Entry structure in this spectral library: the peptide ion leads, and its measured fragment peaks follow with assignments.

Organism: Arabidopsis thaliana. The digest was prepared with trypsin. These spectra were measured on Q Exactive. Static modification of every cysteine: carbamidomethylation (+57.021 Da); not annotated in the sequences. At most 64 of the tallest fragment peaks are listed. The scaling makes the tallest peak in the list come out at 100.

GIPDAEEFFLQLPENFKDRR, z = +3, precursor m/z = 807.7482
1077.54 / 100 = y17^2
1126.07 / 98 = y18^2
1020.02 / 93 = y16^2
751.05 / 66 = y18^3
919.99 / 52 = y14^2
855.46 / 42 = y13^2
984.51 / 38 = y15^2
781.92 / 24 = y12^2
1069.03 / 13 = y17-NH3^2
708.40 / 12 = y11^2
331.22 / 9 = y2
745.05 / 8
976.50 / 7
651.85 / 7 = y10^2
1118.05 / 7
1044.53 / 6 = y8-NH3
1026.03 / 6
413.17 / 5 = int. PDAE
911.47 / 5 = y14-NH3^2
684.02 / 5
1011.51 / 5 = y16-NH3^2
531.28 / 5 = y8^2
975.50 / 4 = y15-H2O^2
1061.55 / 4 = y8
542.21 / 4 = int. PDAEE
1098.55 / 4
1210.66 / 3
472.28 / 3
1118.57 / 3
689.28 / 3 = int. PDAEEF
587.83 / 3 = y9^2
924.96 / 2
923.51 / 2
818.42 / 2
887.44 / 2
723.41 / 2
756.38 / 2
933.48 / 2
836.34 / 2
820.39 / 2
961.47 / 2
769.39 / 2
715.32 / 1
676.34 / 1
628.26 / 1
Conf.: 99%

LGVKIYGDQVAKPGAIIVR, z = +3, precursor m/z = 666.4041
725.47 / 100 = y7
743.92 / 31 = y14^2
924.60 / 24 = y9
800.47 / 21 = y15^2
974.53 / 19 = b9
864.52 / 14 = y16^2
853.56 / 13 = y8
1144.65 / 13 = b11
1073.61 / 8 = b10
576.68 / 8 = y16^3
628.41 / 7 = y6
846.47 / 6 = b8
511.36 / 6 = b5
662.39 / 5 = y13^2
1023.67 / 4 = y10
487.77 / 4 = b9^2
734.42 / 4
674.42 / 4 = b6
705.36 / 3
875.47 / 3
804.42 / 2
Conf.: 99%

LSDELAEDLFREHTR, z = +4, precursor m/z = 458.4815
637.32 / 100 = y10^2
601.80 / 57 = y9^2
693.86 / 56 = y11^2
537.28 / 40 = y8^2
479.77 / 34 = y7^2
758.38 / 28 = y12^2
592.79 / 21 = y9-H2O^2
423.22 / 13 = y6^2
749.37 / 10 = y12-H2O^2
445.19 / 10 = b4
587.35 / 9
815.89 / 8 = y13^2
619.31 / 8
672.43 / 7
528.27 / 6 = y8-H2O^2
628.81 / 6 = y10-NH3^2
542.27 / 5 = y4
828.41 / 5 = y6-NH3
700.44 / 4
Conf.: 99%

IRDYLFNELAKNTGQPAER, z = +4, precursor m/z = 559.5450
472.25 / 100 = y4
661.37 / 67 = b5
808.44 / 42 = b6
1051.52 / 41 = b8
872.42 / 37 = y8
1235.65 / 31 = b10
922.48 / 28 = b7
548.28 / 22 = b4
633.37 / 21 = a5
657.34 / 17 = y6
780.44 / 16 = a6
714.37 / 15 = y13^2
758.38 / 15 = y7
600.31 / 14 = y5
1252.68 / 13
536.28 / 13 = y10^2
1164.61 / 13 = b9
592.82 / 12 = y11^2
1023.53 / 12 = a8
818.44 / 11 = b14^2
1071.56 / 11 = y10
855.40 / 11 = y8-NH3
1000.52 / 10 = y9
1207.65 / 10 = a10
455.22 / 10
500.76 / 9 = y9^2
1218.62 / 9 = b10-NH3
730.39 / 9 = b12-H2O^2
826.94 / 9
1034.50 / 9 = b8-NH3
583.30 / 8
526.27 / 8 = b8^2
705.85 / 7 = y13-NH3^2
520.29 / 6 = a4
739.39 / 6 = b12^2
648.34 / 5 = y12-H2O^2
529.27 / 5
640.30 / 5 = y6-NH3
696.36 / 4
741.35 / 4 = y7-NH3
825.47 / 3
Conf.: 99%